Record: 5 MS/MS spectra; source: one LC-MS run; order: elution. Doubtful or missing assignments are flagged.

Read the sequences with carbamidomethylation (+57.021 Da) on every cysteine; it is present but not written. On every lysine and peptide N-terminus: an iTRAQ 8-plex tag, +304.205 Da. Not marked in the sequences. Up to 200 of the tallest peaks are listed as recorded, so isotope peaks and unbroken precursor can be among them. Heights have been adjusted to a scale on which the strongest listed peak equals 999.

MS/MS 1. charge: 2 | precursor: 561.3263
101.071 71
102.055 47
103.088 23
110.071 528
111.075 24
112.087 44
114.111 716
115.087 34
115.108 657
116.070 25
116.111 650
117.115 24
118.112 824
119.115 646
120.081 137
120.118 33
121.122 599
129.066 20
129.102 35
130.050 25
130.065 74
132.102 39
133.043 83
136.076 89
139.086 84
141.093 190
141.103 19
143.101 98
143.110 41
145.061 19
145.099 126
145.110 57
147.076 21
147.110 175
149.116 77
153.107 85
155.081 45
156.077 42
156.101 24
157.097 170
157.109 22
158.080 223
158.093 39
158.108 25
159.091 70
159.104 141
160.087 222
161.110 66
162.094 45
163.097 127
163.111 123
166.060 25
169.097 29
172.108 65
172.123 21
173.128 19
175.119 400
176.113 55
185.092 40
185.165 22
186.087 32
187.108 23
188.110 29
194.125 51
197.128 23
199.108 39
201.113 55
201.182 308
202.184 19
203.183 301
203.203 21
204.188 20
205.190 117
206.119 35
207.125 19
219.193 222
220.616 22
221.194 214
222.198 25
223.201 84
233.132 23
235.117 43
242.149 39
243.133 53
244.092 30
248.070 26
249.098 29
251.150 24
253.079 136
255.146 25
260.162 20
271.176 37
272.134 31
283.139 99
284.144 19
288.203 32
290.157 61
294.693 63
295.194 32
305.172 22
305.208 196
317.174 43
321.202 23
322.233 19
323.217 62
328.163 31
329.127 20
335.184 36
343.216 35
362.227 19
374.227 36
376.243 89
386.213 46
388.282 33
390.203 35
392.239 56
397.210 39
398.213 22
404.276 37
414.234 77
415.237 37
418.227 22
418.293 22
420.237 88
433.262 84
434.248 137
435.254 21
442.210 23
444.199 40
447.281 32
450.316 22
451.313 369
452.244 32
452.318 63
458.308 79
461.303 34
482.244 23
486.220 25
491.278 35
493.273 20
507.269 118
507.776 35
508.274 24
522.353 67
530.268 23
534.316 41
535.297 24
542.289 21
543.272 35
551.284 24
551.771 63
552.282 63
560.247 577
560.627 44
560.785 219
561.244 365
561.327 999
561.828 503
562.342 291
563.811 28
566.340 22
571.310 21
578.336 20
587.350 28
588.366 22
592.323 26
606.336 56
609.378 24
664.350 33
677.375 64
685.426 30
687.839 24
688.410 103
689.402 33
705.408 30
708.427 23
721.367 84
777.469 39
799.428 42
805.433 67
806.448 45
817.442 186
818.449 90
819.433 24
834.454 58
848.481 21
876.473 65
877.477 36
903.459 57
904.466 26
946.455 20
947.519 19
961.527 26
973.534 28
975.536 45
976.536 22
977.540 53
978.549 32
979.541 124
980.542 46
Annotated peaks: y1 +R = 175.12, y2 +L = 288.20, y4 +GI = 458.31, y5 +E = 587.35, y6 +T = 688.41, b1 +E = 434.25, b2 +T = 535.30, b3 +E = 664.35, b4 +G = 721.37, b5 +I = 834.45, y1-H2O = 157.11, y1-NH3 = 158.09, y2-NH3 = 271.18, p++ = 561.33, immonium E = 102.06, immonium R-NH3 = 112.09, tag reporter = 114.11, tag reporter = 115.11, tag reporter = 116.11, tag reporter = 117.12, tag reporter = 118.11, tag reporter = 119.12, tag reporter = 120.12, tag reporter = 121.12, b1 M+1 = 435.25, p++ M+1 = 561.83
Rank 1: ETEGILR, probability 30%; alternatively something else, probability 70%

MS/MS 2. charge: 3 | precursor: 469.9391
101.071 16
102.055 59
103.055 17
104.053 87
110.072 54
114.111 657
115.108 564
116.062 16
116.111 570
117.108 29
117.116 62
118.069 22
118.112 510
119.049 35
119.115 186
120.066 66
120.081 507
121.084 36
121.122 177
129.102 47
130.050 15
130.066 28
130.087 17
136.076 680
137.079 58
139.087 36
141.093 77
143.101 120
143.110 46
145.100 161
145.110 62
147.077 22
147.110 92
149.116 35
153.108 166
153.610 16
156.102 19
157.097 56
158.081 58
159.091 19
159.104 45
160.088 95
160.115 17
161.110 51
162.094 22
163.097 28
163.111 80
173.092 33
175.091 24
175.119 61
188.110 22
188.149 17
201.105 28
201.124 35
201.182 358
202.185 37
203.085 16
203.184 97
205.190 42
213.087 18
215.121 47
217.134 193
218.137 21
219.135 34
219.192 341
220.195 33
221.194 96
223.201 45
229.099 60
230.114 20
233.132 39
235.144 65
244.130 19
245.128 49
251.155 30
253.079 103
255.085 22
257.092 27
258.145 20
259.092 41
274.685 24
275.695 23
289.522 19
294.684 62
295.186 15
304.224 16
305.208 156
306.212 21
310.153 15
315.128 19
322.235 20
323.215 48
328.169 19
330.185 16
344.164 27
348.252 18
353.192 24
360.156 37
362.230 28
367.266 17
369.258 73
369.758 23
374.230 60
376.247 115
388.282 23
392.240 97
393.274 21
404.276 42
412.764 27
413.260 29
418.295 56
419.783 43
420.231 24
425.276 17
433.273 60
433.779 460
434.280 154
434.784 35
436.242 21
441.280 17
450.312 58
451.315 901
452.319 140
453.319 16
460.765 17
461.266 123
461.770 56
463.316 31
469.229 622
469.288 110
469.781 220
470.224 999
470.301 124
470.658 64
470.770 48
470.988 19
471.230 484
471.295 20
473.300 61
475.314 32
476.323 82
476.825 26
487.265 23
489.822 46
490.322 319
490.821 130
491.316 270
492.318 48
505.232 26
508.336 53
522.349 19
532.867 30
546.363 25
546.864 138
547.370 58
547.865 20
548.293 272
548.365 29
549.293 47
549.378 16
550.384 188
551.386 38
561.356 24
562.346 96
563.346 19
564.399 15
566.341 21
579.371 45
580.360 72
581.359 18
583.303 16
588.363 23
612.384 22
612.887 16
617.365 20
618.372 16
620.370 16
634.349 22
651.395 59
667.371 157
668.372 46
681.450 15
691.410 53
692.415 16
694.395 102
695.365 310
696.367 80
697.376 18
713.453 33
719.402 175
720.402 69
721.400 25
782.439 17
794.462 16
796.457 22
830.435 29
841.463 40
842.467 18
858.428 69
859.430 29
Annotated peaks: y1 +K = 451.32, y2 +V = 550.38, y2++ = 275.70, y3 +Y = 713.45, b1 +A = 376.25, b3 +DG = 548.29, b4 +F = 695.37, b5 +Y = 858.43, a1 = 348.25, a4 = 667.37, a5 = 830.44, immonium Y = 136.08, cleaved tag = 305.21, tag reporter = 114.11, tag reporter = 115.11, tag reporter = 116.11, tag reporter = 117.11, tag reporter = 117.12, tag reporter = 118.11, tag reporter = 119.12, tag reporter = 121.12, immonium Y M+1 = 137.08, cleaved tag M+1 = 306.21, y1 M+1 = 452.32, y1 M+2 = 453.32, b3 M+1 = 549.29, y2 M+1 = 551.39, a4 M+1 = 668.37, b4 M+1 = 696.37, b4 M+2 = 697.38, b5 M+1 = 859.43
Rank 1: ADGFYVK, probability 45%; alternatively something else, probability 55%

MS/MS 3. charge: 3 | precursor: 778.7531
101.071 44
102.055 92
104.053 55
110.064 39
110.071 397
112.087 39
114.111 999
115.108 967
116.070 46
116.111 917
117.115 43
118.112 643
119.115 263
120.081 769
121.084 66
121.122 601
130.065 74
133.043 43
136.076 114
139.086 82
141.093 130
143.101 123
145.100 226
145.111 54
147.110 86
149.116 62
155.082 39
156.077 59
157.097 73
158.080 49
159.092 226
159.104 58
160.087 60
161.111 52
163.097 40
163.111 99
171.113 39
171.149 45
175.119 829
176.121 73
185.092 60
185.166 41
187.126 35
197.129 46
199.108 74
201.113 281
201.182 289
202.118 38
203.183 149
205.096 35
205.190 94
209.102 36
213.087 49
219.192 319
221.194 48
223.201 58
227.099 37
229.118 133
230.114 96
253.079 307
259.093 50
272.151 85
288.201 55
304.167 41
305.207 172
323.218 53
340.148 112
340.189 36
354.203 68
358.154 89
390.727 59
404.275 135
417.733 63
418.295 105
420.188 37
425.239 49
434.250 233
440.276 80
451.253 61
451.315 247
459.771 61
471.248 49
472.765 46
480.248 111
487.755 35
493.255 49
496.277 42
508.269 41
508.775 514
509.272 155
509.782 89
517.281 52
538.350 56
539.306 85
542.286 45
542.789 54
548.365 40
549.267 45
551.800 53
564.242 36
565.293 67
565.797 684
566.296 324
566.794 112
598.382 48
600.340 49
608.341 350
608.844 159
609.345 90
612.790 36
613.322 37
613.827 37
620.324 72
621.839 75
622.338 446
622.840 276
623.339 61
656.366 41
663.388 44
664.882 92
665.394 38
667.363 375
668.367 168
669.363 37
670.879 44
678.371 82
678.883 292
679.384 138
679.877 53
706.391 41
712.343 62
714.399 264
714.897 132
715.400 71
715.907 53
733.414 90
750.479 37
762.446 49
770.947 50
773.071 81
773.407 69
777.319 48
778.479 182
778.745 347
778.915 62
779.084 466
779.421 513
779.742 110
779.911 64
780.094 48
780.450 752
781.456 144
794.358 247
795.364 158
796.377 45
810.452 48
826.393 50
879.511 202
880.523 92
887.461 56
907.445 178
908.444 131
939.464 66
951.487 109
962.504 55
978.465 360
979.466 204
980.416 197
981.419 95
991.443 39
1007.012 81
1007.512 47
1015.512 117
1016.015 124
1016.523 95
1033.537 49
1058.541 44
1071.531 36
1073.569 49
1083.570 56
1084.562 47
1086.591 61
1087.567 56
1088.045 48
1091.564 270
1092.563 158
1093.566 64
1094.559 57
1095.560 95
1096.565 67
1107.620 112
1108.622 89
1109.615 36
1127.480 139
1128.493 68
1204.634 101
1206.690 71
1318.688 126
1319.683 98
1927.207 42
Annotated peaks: none made
Rank 1: unidentified

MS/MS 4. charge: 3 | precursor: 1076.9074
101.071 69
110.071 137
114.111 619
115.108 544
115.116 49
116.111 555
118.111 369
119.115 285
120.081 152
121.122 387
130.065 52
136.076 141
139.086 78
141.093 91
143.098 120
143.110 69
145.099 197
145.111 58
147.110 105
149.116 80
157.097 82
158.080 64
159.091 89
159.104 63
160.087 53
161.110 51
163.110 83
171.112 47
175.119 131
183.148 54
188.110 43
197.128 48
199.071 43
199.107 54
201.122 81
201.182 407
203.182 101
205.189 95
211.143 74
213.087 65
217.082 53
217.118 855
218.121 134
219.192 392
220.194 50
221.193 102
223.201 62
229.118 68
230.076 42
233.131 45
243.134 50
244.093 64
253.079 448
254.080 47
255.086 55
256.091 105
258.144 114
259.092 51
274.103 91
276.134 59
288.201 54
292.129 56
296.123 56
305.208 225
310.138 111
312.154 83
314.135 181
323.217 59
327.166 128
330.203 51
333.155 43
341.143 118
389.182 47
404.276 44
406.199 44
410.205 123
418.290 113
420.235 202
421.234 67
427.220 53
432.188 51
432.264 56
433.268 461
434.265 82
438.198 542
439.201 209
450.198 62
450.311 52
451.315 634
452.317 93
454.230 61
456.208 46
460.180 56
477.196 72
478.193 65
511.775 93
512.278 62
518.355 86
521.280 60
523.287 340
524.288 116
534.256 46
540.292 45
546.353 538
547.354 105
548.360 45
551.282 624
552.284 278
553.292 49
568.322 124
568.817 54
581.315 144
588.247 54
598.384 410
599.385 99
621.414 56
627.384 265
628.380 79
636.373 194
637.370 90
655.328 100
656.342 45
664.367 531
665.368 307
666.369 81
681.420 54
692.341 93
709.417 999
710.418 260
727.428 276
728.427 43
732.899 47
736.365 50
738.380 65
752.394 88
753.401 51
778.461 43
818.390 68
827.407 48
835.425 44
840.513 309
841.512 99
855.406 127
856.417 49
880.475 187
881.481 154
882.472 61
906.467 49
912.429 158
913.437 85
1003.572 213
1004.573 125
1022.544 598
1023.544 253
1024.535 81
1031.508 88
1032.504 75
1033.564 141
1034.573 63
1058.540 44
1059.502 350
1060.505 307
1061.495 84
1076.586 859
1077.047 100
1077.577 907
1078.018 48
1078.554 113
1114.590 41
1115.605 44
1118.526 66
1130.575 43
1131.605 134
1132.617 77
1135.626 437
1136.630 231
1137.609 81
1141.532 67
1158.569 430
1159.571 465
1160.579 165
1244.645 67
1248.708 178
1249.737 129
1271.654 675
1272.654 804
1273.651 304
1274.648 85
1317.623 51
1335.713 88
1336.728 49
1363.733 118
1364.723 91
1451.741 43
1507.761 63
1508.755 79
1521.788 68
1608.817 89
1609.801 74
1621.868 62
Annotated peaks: y1 +K = 451.32, y2 +F = 598.38, y3 +E = 727.43, y4 +L = 840.51, y5 +Y = 1003.57, y8 +GFQ = 1335.71, y10 +GD = 1507.76, y11 +T = 1608.82, b1 +Q = 433.27, b2 +I = 546.35, b3 +Y = 709.42, b6 +PTD = 1022.54, b7 +I = 1135.63, b8 +I = 1248.71, b9 +D = 1363.73, b11 +TG = 1521.79, y6-NH3 = 1114.59, a2 = 518.36, a3 = 681.42, int(GDG) = 230.08, int(DTG-H2O) = 256.09, int(TGV) = 258.14, int(DTG) = 274.10, int(PTD-H2O) = 296.12, int(PTD) = 314.14, int(GFQ) = 333.16, int(PTDI) = 427.22, int(YPTD) = 477.20, int(QYLE) = 534.26, int(PTDIID) = 655.33, immonium Q = 101.07, immonium Y = 136.08, tag reporter = 114.11, tag reporter = 115.11, tag reporter = 115.12, tag reporter = 116.11, tag reporter = 118.11, tag reporter = 119.12, tag reporter = 121.12, y1 M+1 = 452.32, b2 M+1 = 547.35, b2 M+2 = 548.36, y2 M+1 = 599.39, b3 M+1 = 710.42, y3 M+1 = 728.43, y4 M+1 = 841.51, y5 M+1 = 1004.57, b6 M+1 = 1023.54, b7 M+1 = 1136.63, y8 M+1 = 1336.73, y10 M+1 = 1508.76
Rank 1: QIYPTDIIDTGVTGDGFQYLEFK, probability 99%

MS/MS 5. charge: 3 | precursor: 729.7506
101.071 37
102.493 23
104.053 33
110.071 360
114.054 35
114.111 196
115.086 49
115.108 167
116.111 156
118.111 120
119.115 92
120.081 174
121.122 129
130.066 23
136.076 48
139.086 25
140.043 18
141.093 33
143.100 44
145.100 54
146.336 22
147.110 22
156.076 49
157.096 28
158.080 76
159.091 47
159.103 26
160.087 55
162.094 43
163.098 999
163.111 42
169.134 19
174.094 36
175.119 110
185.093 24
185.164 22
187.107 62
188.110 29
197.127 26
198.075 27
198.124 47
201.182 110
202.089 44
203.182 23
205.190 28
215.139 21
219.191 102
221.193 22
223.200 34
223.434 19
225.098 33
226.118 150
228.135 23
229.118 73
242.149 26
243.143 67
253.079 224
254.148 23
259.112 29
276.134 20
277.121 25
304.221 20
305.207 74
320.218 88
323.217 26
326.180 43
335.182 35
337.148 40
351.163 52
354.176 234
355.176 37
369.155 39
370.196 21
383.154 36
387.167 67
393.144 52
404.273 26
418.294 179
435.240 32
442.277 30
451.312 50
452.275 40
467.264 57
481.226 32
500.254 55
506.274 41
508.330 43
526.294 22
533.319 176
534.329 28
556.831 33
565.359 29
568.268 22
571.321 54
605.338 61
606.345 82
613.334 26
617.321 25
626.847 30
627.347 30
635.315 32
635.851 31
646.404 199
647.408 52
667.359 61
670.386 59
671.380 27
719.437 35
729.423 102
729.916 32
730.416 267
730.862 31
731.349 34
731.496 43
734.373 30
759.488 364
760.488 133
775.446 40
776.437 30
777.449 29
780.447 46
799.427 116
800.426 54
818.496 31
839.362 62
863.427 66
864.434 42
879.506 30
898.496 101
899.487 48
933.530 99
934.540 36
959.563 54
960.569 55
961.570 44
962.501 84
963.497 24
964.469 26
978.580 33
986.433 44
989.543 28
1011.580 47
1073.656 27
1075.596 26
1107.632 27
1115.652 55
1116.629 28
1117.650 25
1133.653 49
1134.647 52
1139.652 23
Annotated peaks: y1 +R = 175.12, y3 +LM[Oxidation] = 435.24, y4 +A = 506.27, y5 +E = 635.32, y6 +V = 734.37, y7 +E = 863.43, y8 +V = 962.50, y9 +L = 1075.60, b1 +L = 418.29, b2 +D = 533.32, b3 +L = 646.40, b4 +L = 759.49, y4-CH4SO = 442.28, y5-CH4SO = 571.32, y6-CH4SO = 670.39, y7-CH4SO = 799.43, y8-CH4SO = 898.50, y9-CH4SO = 1011.58, a4 = 731.50, immonium Q = 101.07, immonium M = 104.05, tag reporter = 114.11, tag reporter = 115.11, tag reporter = 116.11, tag reporter = 118.11, tag reporter = 119.12, tag reporter = 121.12, b3 M+1 = 647.41, b4 M+1 = 760.49, y7-CH4SO M+1 = 800.43, y7 M+1 = 864.43, y8 M+1 = 963.50
Rank 1: LDLLPQQLVEVEALM[Oxidation]R, probability 99%

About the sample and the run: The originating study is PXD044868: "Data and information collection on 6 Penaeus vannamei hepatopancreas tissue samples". Sampled organism(s): Penaeus vannamei. Recorded for this sample: material: hepatopancreas; treatment: white spot syndrome virus infection; time: 12 h post infection. The sample was digested using trypsin. MS used: Q Exactive HF.